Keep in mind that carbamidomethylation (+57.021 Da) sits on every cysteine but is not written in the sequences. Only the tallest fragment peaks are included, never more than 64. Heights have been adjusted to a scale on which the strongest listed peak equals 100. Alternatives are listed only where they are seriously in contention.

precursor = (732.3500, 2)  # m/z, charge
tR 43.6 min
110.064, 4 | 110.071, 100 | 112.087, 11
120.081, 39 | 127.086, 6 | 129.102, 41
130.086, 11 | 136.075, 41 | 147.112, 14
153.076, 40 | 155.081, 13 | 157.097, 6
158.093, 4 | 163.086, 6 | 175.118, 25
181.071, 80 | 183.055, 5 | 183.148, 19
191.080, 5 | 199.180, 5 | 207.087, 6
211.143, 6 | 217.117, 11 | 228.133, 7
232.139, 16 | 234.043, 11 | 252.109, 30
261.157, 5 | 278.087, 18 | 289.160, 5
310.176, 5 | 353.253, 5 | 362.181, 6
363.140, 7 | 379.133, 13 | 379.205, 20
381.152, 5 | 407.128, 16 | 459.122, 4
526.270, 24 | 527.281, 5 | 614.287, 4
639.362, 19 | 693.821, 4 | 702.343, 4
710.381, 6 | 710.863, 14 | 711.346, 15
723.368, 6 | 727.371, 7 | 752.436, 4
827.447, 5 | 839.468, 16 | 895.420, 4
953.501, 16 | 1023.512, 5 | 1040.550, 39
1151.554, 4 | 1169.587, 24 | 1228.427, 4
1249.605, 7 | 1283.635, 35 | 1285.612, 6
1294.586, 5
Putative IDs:
  [+43.0058]-HNESNSILFFGR, probability 0.90
Fragment ions:
110.071 → immonium H
112.087 → immonium R-NH3
120.081 → immonium F
153.076 → a1
158.093 → y1-NH3
175.118 → y1
181.071 → b1
232.139 → y2
261.157 → internal LF
278.087 → b2-NH3
362.181 → y3-NH3
379.205 → y3
407.128 → b3-NH3
526.270 → y4
639.362 → y5
752.436 → y6
839.468 → y7
953.501 → y8
1023.512 → y9-NH3
1040.550 → y9
1169.587 → y10
1283.635 → y11

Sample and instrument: Taxon: Homo sapiens. Experimental condition: material: lung tissue; clinical group: lung squamous cell carcinoma tumor; method: label-free LC-MS/MS, Q Exactive, basic reversed-phase fractionation; fraction: bRPLC fraction 01. Protease used: trypsin. Fragmentation | HCD.